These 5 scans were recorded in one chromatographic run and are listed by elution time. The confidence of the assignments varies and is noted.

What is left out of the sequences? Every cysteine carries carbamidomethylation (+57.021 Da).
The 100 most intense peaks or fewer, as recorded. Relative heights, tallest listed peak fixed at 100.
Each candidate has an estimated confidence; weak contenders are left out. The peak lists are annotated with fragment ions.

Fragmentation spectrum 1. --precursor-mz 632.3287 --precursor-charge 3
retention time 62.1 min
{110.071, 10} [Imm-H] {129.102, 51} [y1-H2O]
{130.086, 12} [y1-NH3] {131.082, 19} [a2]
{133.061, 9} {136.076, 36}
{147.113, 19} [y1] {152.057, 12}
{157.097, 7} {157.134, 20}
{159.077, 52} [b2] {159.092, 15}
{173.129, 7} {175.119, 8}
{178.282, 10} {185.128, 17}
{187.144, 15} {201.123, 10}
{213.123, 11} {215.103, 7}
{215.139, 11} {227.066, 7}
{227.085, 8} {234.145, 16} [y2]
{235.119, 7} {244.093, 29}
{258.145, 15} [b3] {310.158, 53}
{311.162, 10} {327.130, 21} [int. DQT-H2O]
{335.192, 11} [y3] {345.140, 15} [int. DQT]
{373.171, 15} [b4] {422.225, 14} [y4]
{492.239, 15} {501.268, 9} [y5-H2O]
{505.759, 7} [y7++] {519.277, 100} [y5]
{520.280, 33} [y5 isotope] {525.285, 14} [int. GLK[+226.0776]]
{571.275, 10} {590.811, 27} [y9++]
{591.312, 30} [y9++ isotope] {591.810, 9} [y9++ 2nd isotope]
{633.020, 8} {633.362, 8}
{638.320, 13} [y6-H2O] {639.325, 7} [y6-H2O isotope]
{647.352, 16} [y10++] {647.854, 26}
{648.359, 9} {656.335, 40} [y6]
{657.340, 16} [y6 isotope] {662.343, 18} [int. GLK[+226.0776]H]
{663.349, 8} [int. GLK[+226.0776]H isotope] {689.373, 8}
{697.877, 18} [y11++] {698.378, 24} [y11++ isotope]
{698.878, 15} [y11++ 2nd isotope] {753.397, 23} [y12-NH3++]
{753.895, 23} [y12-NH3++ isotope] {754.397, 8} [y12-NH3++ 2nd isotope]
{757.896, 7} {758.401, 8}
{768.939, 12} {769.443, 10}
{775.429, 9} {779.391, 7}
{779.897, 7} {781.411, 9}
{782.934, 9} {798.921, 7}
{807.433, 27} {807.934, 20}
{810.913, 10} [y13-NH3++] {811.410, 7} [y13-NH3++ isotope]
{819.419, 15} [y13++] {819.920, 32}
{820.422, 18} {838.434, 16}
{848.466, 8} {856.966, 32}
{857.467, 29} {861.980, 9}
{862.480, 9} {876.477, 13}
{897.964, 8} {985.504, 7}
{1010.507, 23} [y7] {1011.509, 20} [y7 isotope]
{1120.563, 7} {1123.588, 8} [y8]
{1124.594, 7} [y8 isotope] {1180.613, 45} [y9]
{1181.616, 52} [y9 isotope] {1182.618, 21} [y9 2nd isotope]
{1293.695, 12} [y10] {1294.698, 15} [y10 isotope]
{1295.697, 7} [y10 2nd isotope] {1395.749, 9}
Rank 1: TGVDQTLGLK[+226.0776]HPSTSK
Conf.: 0.90
Explained intensity: 57%
Backbone bonds with an ion: 14 of 15

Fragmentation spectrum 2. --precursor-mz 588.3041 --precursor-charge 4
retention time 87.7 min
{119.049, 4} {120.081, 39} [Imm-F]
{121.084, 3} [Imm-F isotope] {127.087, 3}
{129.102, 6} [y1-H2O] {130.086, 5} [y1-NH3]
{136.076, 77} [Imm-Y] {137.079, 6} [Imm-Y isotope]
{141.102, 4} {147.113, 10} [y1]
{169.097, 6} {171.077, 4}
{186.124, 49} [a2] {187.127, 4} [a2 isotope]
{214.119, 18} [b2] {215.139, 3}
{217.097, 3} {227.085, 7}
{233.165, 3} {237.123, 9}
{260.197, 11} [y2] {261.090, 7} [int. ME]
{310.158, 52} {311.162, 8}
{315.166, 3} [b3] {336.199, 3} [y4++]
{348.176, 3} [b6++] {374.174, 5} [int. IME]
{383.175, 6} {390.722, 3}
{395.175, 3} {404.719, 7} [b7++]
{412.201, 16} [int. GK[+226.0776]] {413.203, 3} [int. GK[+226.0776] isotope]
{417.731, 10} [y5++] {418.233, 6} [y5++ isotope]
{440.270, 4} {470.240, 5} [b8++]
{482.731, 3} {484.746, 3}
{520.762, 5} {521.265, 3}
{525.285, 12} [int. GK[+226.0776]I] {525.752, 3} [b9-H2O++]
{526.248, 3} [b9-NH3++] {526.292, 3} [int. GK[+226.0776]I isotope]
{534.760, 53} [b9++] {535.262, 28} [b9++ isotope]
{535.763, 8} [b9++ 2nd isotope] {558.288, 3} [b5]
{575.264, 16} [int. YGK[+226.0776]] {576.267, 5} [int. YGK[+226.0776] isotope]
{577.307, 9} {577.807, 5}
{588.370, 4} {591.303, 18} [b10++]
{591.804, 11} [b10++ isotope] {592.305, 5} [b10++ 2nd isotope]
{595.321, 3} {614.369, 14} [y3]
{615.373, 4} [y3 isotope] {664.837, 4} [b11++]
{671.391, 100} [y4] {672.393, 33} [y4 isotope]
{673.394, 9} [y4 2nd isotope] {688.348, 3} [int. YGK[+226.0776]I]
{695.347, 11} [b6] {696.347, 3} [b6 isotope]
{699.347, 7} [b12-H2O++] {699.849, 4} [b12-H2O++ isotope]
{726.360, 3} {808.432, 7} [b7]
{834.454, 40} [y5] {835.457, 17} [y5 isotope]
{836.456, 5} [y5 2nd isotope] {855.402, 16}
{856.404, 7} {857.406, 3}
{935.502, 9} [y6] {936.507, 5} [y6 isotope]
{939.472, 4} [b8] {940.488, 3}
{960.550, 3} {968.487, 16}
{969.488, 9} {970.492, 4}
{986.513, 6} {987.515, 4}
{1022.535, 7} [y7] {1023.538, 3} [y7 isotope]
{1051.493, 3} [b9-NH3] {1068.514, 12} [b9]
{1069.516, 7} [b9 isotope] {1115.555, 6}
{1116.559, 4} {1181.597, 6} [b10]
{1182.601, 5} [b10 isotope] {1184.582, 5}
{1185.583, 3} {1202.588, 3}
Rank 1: NVTKDHIMEIFSTYGK[+226.0776]IK
Conf.: 0.90
Explained intensity: 76%
Backbone bonds with an ion: 15 of 17

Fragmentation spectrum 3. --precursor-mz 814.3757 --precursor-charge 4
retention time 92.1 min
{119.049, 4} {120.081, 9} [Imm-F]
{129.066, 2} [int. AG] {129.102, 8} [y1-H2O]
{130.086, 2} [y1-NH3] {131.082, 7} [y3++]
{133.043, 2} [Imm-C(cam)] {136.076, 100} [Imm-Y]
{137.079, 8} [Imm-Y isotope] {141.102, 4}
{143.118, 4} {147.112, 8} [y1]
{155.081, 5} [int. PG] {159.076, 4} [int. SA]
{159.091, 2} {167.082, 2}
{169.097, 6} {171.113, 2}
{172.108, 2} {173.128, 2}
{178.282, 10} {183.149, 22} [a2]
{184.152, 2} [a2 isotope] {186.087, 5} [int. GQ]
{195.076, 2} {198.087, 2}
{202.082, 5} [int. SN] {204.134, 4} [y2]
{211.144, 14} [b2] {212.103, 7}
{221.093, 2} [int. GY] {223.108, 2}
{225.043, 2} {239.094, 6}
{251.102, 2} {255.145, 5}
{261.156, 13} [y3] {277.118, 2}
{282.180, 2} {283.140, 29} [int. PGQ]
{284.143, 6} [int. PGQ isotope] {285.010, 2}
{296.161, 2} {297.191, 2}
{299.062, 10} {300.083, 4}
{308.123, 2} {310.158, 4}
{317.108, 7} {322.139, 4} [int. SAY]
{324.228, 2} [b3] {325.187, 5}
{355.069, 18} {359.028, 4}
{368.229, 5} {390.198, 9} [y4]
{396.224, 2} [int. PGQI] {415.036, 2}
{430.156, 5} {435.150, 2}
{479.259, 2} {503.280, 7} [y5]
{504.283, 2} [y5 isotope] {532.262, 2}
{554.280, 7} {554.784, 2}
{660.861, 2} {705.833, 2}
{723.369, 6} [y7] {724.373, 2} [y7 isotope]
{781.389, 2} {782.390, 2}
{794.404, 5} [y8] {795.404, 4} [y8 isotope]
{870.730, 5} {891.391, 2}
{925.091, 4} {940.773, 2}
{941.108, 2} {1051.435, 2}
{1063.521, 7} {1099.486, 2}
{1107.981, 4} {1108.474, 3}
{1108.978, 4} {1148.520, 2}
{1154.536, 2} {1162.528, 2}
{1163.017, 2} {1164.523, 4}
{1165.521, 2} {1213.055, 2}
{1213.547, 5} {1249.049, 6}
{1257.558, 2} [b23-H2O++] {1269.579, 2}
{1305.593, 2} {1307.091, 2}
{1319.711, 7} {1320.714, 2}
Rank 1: PILSDSSCKSAYPGQITSNM[+15.9949]FCAGYLEGGK
Conf.: 0.75
Alternative assignments: PILSDSSCKSAYP[+15.9949]GQITSNMFCAGYLEGGK - 0.10
Positional isomers that this scan does not fully resolve.

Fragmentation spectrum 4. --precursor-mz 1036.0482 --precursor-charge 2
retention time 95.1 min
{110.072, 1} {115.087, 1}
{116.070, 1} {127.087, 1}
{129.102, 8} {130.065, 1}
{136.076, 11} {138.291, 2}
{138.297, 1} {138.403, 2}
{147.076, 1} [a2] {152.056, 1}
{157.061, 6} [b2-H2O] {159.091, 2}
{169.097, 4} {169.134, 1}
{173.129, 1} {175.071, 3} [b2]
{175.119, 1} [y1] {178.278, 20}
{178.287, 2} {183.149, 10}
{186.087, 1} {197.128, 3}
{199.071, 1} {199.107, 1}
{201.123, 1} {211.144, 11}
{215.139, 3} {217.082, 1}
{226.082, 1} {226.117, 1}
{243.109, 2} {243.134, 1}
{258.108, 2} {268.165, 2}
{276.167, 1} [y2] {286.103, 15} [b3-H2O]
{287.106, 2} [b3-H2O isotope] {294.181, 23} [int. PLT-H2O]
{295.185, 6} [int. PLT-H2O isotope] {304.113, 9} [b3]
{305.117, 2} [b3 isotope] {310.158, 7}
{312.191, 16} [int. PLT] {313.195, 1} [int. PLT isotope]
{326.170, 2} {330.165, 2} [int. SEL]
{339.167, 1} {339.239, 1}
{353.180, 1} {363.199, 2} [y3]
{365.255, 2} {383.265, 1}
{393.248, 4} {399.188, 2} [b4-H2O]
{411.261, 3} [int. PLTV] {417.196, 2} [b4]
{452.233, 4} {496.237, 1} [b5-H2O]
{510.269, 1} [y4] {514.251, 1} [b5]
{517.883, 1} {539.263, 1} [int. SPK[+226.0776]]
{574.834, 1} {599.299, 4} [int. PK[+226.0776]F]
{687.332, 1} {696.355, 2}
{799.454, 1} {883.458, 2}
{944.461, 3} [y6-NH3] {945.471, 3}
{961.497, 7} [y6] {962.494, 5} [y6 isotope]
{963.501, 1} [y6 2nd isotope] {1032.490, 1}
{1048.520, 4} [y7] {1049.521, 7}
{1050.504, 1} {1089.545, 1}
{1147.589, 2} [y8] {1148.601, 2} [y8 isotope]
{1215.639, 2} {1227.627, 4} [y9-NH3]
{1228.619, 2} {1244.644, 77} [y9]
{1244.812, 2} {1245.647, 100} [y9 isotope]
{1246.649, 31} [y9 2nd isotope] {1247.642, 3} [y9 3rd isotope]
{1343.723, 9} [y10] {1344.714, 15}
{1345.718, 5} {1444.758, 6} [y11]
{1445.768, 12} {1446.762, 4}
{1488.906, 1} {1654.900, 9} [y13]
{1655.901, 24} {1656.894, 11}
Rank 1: SSELPLTVPVSPK[+226.0776]FSTR
Conf.: 0.90
Explained intensity: 62%
Backbone bonds with an ion: 14 of 16

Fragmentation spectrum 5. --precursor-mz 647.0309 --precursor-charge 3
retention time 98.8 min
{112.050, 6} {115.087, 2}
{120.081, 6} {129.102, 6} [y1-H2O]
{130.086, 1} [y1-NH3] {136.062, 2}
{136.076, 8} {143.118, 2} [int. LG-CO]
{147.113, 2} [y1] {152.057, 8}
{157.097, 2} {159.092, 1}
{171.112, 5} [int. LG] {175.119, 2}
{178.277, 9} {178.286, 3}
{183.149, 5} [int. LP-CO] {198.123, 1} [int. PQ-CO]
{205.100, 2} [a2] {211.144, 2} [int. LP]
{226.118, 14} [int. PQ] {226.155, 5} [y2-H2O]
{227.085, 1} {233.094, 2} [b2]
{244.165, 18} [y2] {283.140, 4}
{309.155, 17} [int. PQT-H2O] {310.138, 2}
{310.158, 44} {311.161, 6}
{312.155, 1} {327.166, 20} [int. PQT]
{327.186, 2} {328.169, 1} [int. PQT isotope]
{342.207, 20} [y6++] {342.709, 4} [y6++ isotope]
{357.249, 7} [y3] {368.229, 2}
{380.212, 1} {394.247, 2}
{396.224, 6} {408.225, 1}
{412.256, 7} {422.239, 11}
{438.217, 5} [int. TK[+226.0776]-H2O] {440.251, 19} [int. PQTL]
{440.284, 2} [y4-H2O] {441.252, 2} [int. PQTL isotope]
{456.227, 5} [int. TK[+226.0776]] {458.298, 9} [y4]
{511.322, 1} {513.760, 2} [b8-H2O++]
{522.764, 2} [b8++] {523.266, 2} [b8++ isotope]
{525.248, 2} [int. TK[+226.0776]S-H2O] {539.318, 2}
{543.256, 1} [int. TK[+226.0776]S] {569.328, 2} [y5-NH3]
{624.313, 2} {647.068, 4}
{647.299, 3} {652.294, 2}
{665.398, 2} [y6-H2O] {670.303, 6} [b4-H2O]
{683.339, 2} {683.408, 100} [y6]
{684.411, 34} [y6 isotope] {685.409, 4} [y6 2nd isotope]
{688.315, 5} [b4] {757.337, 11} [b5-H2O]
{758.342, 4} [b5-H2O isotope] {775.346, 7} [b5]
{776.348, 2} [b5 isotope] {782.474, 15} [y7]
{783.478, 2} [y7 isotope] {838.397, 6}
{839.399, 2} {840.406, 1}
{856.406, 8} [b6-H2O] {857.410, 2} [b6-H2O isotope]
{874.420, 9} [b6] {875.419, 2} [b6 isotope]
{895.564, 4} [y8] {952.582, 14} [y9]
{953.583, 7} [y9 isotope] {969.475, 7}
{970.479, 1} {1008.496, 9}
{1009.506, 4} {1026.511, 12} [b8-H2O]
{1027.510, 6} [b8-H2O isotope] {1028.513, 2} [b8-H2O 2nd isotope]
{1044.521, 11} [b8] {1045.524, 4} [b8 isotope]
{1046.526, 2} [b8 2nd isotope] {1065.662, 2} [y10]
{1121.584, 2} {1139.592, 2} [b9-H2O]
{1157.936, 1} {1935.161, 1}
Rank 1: TMTK[+226.0776]SVLGLVPQTLPK
Conf.: 0.90
Explained intensity: 71%
Backbone bonds with an ion: 12 of 15

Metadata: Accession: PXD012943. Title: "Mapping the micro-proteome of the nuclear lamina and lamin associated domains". The sample material stems from Mus musculus. Proximity labelling (BioID with BioSITe peptide enrichment) in mouse fibroblasts maps proteins at the nuclear lamina and lamin-associated domains (LADs). Cells expressing BirA-m6A-tracer with DD-Dam-LMNB1 were grown with or without shield-1 ligand, and compared with LAP2β-BioID and BirA-m6A-tracer-only controls. Proteolysis was carried out with trypsin. Instrument: LTQ Orbitrap; fragmentation: HCD.